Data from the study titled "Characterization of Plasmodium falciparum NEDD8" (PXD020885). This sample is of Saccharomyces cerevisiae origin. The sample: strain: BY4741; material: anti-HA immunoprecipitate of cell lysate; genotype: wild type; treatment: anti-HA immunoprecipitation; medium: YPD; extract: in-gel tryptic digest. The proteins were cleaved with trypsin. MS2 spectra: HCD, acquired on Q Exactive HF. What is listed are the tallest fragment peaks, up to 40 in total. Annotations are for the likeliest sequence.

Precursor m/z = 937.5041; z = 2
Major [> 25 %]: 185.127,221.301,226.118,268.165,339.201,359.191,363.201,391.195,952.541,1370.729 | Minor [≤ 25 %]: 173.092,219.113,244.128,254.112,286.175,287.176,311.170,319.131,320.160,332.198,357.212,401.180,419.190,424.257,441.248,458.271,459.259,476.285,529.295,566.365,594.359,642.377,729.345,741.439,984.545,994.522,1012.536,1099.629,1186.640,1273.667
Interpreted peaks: 359.191 -> y3, 529.295 -> y5, 642.377 -> y6, 952.541 -> y9, 1186.640 -> y11, 1273.667 -> y12, 1370.729 -> y13, 185.127 -> b2, 286.175 -> b3, 357.212 -> b4, 244.128 -> y2-H2O, 268.165 -> b3-H2O, 339.201 -> b4-H2O, 173.092 -> AT internal, 219.113 -> AF internal, 311.170 -> PNV internal, 320.160 -> TAF internal, 391.195 -> ATAF internal, 419.190 -> FPSS internal, 594.359 -> PNVLGL internal
Assignment: IATAFPSSFPNVLGLPDK
Conf.: very high, 99%
Modified residues: none; Calculated mass: 1872.9985 Da; Mass error: -2.6 ppm; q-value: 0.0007; Peptide ends: one end was not made by the enzyme; Order not shown by the fragments: I1-A2, S8-F9, P10-V12, G14-L15, P16-K18